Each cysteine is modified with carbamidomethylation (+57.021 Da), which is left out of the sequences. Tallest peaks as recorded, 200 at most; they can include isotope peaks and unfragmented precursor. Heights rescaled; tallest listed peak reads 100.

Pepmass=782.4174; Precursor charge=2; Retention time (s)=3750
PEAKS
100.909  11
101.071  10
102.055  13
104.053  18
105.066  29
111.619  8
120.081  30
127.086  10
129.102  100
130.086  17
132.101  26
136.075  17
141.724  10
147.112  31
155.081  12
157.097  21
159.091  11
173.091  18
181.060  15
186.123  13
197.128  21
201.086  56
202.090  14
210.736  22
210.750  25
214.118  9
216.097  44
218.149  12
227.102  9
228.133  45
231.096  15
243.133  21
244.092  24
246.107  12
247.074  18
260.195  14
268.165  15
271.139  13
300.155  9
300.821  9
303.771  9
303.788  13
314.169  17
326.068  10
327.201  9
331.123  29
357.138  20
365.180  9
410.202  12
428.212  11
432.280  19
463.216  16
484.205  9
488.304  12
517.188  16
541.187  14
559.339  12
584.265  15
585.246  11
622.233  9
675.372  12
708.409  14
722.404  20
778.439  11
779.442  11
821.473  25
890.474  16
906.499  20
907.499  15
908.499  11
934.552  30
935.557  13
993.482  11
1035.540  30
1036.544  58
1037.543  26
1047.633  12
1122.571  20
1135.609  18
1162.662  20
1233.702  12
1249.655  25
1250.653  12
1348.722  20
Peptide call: SQDADIIVYAEVIK
Confidence: 0.99
Modifications: none
Elemental formula: C70H114N16O24
Precursor error: +0.7 ppm
Cleavages seen: 11 of 13
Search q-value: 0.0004
Neutral mass: 1562.820 Da
Labelled peaks: y1 = 147.112, y2 = 260.195, y4 = 488.304, y5 = 559.339, y6 = 722.404, y7 = 821.473, y8 = 934.552, y9 = 1047.633, y10 = 1162.662, y11 = 1233.702, y12 = 1348.722, b2 = 216.097, b3 = 331.123, b5 = 517.188, y1-H2O = 129.102, y1-NH3 = 130.086, int(ADI) = 300.155, int(VYAE) = 463.216, immonium Q = 101.071, immonium E = 102.055, immonium Y = 136.075, y8 isotope = 935.557

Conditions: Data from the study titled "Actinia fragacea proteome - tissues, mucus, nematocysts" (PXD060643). Species: Actinia fragacea. Sample details: extract: SDT buffer protein extract, trypsin digest. The protein sample was treated with trypsin for digestion. The instrument was Q Exactive HF, and the fragmentation method was HCD.